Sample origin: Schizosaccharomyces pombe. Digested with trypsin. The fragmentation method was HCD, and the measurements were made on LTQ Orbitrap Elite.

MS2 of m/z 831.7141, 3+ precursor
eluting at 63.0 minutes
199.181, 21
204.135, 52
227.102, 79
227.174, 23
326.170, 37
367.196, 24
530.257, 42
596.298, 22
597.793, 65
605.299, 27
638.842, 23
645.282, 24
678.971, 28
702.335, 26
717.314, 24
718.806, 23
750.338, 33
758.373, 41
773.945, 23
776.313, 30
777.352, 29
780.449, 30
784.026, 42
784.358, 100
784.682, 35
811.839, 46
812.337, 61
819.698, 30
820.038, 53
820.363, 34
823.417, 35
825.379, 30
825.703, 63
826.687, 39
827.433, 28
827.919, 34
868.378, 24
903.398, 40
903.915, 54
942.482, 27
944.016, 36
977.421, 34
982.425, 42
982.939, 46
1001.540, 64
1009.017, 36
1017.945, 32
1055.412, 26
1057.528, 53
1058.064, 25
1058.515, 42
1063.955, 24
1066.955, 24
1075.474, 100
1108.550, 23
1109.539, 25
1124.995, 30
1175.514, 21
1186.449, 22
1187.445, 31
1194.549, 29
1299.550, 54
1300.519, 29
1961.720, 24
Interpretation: [Acetyl]-TTVDTQHDDMIHDAILDYYGK [near certain, 99%]
Mods: acetylation on the N-terminus; Bonds covered: 18 of 20
Peak annotations:
199.181 → internal-IL-CO
204.135 → y2
227.102 → b2-H2O
227.174 → internal-IL
326.170 → b3-H2O
367.196 → y3
530.257 → y4
597.793 → y10²⁺
645.282 → y5
717.314 → y18³⁺
718.806 → b12²⁺
750.338 → y19³⁺
758.373 → y6
776.313 → b13²⁺
777.352 → y13²⁺
784.026 → y20³⁺
784.358 → y20³⁺ iso1
811.839 → b14²⁺
812.337 → b14²⁺ iso1
825.379 → b7
825.703 → precursor-H2O³⁺
868.378 → b15²⁺
903.398 → y15²⁺
942.482 → y8
982.425 → b17²⁺
1017.945 → y17²⁺
1055.412 → b9
1057.528 → y9
1063.955 → b18²⁺
1066.955 → y18-NH3²⁺
1075.474 → y18²⁺
1124.995 → y19²⁺
1175.514 → y20²⁺
1186.449 → b10
1187.445 → b10 iso1
1194.549 → y10
1299.550 → b11